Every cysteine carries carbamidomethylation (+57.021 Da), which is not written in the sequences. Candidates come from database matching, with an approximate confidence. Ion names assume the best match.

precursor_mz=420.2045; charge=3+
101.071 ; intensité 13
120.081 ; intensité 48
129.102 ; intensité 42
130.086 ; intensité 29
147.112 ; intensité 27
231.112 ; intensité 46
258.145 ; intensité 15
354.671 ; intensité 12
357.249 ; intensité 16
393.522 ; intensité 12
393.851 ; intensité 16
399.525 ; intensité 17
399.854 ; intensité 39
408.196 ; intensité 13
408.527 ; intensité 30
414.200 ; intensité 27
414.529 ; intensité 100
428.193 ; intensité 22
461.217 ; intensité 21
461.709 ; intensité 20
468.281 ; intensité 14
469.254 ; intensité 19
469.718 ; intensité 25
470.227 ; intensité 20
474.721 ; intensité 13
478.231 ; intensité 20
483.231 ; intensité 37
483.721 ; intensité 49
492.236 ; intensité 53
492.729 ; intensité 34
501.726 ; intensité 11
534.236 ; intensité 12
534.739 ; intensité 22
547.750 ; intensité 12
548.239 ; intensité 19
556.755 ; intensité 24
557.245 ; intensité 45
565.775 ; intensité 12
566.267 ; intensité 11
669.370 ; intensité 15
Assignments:
* 147.11 = y1 +K
* 492.24 = y9++
* 565.78 = y10++ +F
* 129.10 = y1-H2O
* 130.09 = y1-NH3
* 258.15 = y2-H2O
* 483.23 = y9-H2O++
* 483.72 = y9-NH3++
* 101.07 = a1
* 414.20 = precursor-H2O+++
* 414.53 = precursor-NH3+++
* 120.08 = imm. F
ID: QFGIVTIGEEK plus a calcium ion in place of two protons (+37.947 Da), site not determined
Estimated probability: 0.35
Lower-ranked matches: none close
Observed mass: 1257.592 Da

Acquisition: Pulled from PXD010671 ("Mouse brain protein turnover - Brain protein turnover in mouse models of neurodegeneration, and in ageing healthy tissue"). The sample was taken from Mus musculus. Proteolysis: trypsin. Fragmentation by HCD; spectra measured on Q Exactive.